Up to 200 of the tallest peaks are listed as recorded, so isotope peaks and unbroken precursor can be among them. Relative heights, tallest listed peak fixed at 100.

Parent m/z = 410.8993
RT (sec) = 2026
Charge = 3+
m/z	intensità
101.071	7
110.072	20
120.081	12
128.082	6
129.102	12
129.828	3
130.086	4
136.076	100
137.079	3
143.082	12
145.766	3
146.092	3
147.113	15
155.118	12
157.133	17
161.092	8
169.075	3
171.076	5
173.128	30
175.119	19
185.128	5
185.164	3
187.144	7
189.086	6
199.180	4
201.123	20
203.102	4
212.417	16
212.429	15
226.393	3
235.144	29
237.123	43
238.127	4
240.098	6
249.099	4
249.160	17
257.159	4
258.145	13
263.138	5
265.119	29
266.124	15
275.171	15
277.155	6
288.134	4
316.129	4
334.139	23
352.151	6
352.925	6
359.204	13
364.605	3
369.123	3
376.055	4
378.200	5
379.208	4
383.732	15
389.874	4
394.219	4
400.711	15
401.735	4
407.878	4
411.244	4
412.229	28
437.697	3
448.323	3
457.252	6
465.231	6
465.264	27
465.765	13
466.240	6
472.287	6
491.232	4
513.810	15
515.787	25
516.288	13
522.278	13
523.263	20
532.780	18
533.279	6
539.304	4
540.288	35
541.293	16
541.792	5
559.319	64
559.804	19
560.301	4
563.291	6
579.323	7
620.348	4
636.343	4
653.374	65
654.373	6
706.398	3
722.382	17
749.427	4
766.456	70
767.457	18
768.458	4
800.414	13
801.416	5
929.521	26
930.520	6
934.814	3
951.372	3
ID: LSTYLIQHQK - 0.99
Modifications: none | Elemental formula: C56H91N15O16 | Precursor error: -0.6 ppm | Intensity explained: 61% | Bonds covered: 7 of 9 | Organism: Homo sapiens | Stretches of unproven order: L1-S2, Q7-H8
What each peak is: 147.11 [y1+], 275.17 [y2+], 540.29 [y4+], 653.37 [y5+], 766.46 [y6+], 383.73 [y6++], 929.52 [y7+], 465.26 [y7++], 515.79 [y8++], 201.12 [b2+], 465.23 [b4+], 129.10 [y1-H2O+], 130.09 [y1-NH3+], 257.16 [y2-H2O+], 258.15 [y2-NH3+], 394.22 [y3-H2O+], 522.28 [y4-H2O+], 523.26 [y4-NH3+], 636.34 [y5-NH3+], 749.43 [y6-NH3+], 173.13 [a2+], 161.09 [ST-CO internal], 171.08 [ST-H2O internal], 189.09 [ST internal], 237.12 [TY-CO internal], 249.16 [YL-CO internal], 265.12 [TY internal], 266.12 [QH internal], 277.16 [YL internal], 334.14 [STY-H2O internal], 352.15 [STY internal], 378.20 [TYL internal], 379.21 [IQH internal], 101.07 [immonium Q], 110.07 [immonium H], 136.08 [immonium Y], 137.08 [immonium Y iso1], 238.13 [TY-CO internal iso1], 465.77 [y7++ iso1], 516.29 [y8++ iso1], 541.29 [y4+ iso1], 654.37 [y5+ iso1], 767.46 [y6+ iso1], 768.46 [y6+ iso2], 930.52 [y7+ iso1]

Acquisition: In terms of species, the sample is from Homo sapiens. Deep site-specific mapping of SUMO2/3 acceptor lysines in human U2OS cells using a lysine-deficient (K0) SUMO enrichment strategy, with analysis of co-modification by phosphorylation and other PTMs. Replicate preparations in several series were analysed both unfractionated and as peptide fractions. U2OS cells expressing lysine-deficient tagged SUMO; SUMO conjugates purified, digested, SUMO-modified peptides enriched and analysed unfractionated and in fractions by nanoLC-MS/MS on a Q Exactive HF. Sample details: strain: U2OS; material: cells; method: Q Exactive HF. Digestion protease: trypsin. Fragmentation | HCD.